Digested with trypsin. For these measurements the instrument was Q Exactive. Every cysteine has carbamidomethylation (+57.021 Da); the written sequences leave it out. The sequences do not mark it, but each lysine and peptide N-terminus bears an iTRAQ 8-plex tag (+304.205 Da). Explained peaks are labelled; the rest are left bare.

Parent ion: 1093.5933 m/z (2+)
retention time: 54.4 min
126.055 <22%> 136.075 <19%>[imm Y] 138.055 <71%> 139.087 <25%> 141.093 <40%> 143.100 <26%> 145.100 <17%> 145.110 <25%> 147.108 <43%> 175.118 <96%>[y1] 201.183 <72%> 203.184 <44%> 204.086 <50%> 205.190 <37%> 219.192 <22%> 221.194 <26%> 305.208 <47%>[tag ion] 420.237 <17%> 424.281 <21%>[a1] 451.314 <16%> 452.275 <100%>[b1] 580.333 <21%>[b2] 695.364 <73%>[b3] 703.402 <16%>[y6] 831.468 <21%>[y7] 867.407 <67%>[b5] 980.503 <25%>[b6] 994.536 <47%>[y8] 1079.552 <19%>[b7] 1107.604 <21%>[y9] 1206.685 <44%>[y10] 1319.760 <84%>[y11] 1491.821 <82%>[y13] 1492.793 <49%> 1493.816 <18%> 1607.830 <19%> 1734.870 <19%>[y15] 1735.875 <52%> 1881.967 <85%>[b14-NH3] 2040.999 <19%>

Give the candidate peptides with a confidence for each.
FQDGDLVLYQSNTILR
How sure: confident
Lower-ranked matches: none

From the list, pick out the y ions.
y1, y6, y7, y8, y9, y10, y11, y13 and y15.